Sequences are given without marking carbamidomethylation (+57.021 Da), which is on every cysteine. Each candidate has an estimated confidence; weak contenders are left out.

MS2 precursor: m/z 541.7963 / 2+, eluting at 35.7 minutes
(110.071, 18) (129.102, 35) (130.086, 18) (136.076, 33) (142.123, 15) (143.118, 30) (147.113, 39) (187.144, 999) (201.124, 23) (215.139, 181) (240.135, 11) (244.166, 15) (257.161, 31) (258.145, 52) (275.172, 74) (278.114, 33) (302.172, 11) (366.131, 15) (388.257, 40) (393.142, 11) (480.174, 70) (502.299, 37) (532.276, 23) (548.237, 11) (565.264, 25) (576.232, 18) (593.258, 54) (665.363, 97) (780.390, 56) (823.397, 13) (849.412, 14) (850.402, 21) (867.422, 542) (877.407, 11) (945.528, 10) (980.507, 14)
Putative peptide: HNLESELIK (confidence 0.90)
Modified residues: none
Intensity explained: 5%
Bond coverage: 3 of 8
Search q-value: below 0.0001
Protein's organism: Cricetulus griseus
Neutral mass: 1081.578 Da
Residues whose order the peaks leave open: N2-L7
Fragment matches:
110.071: immonium H
129.102: y1-H2O
130.086: y1-NH3
147.113: y1
823.397: b7
945.528: y8

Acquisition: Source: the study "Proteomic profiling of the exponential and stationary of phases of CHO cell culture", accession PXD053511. The sample material stems from Cricetulus griseus. Sample conditions: strain: CHO-K1GS (non-antibody producing); material: cell pellet; medium: CD FortiCHO with 4 mM L-glutamine; treatment: cycloheximide before harvest; dose: 100 µg/ml for 5 min; time: 96 h (exponential phase). The proteins underwent trypsin digestion. These are HCD spectra acquired on Orbitrap Eclipse.